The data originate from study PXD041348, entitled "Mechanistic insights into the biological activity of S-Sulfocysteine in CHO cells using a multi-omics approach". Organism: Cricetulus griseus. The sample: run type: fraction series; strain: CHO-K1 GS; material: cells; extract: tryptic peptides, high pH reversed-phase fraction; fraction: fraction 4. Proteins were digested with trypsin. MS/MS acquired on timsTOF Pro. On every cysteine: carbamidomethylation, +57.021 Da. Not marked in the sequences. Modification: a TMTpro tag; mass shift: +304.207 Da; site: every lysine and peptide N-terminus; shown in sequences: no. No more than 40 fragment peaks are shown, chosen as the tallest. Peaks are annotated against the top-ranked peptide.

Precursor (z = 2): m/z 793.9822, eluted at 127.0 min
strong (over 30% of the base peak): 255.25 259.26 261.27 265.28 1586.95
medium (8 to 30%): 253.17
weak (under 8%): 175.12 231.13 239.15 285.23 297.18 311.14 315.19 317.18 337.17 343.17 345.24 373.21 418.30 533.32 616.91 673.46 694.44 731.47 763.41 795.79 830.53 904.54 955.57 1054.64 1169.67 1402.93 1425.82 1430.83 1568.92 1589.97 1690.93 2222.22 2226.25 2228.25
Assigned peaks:
precursor: 1586.95
y1: 175.12
b2: 533.32
y10: 1054.64
b1: 418.30
y11: 1169.67
b4: 731.47
b5: 830.53
y9: 955.57
First choice: IDVVVNNAGILR
Reliability: good
Modifications: only the fixed ones | Molecular formula: C64[13C]7H124N18[15N]2O20 | Error: +1.4 ppm | Share of listed intensity explained: 36% | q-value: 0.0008 | Observed mass: 1585.950 Da